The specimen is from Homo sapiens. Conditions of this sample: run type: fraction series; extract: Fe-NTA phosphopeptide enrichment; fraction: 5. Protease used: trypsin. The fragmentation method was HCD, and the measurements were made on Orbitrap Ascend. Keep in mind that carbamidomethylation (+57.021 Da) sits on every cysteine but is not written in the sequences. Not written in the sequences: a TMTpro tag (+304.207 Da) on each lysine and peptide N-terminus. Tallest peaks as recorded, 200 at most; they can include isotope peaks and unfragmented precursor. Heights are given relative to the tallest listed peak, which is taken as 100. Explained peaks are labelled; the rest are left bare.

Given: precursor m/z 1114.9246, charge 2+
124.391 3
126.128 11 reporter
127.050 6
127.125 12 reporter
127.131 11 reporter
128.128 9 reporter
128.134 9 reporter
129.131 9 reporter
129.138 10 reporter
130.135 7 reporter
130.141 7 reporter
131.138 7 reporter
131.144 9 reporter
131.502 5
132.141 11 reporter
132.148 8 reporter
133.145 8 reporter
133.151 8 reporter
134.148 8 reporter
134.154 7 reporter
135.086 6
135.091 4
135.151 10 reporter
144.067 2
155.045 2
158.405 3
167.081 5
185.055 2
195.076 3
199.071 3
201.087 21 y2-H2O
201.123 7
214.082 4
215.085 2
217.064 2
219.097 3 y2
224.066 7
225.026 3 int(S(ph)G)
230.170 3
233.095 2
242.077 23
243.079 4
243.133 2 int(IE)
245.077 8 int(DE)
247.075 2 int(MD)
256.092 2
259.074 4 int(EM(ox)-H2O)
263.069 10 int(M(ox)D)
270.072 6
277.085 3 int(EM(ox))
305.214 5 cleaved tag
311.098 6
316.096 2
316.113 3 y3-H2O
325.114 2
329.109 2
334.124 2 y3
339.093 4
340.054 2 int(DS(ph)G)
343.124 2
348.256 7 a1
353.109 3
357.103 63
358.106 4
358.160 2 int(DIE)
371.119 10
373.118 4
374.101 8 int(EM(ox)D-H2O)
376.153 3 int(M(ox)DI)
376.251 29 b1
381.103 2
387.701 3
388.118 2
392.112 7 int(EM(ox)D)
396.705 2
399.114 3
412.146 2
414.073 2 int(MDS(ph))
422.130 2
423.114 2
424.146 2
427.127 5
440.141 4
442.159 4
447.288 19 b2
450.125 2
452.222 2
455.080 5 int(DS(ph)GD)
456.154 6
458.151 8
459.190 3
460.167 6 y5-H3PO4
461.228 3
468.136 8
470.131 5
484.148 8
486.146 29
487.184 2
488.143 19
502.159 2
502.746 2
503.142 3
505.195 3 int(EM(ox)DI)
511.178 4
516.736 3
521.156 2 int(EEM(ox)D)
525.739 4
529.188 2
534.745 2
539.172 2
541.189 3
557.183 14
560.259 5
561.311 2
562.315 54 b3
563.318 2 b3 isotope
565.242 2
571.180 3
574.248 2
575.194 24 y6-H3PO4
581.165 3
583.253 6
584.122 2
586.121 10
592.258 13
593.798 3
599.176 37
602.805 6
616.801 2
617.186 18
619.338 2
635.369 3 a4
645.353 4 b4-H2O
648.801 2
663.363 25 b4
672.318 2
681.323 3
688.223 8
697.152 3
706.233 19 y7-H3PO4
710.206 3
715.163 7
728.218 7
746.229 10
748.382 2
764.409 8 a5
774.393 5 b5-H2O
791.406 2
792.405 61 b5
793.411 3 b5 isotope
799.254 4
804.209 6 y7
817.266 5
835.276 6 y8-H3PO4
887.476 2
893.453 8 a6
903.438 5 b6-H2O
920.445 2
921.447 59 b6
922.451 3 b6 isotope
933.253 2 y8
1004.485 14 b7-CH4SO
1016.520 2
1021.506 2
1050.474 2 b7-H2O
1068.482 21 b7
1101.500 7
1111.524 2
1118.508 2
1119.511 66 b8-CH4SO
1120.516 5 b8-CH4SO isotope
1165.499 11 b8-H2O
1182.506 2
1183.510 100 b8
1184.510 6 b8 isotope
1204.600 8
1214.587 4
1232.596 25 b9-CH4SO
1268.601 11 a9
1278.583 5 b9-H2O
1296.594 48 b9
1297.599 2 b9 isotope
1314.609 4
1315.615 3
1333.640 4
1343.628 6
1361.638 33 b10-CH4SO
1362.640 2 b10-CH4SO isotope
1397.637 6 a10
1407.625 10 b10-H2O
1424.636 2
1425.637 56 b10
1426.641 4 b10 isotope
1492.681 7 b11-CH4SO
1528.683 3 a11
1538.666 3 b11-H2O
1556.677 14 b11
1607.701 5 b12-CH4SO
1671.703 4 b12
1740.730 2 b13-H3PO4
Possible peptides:
- AADTEEM(ox)DIEMDS(ph)GDEA (prob. 0.99)
Chemical formula: C78[13C]7H135N18[15N]2O43PS2
Precursor error: +0.0 ppm
Intensity explained: 64%
Bonds covered: 14 of 16
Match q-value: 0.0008
Protein: Methyl-CpG-binding domain protein 2 (MBD2, Q9UBB5)
Organism: Homo sapiens
Observed mass: 2227.835 Da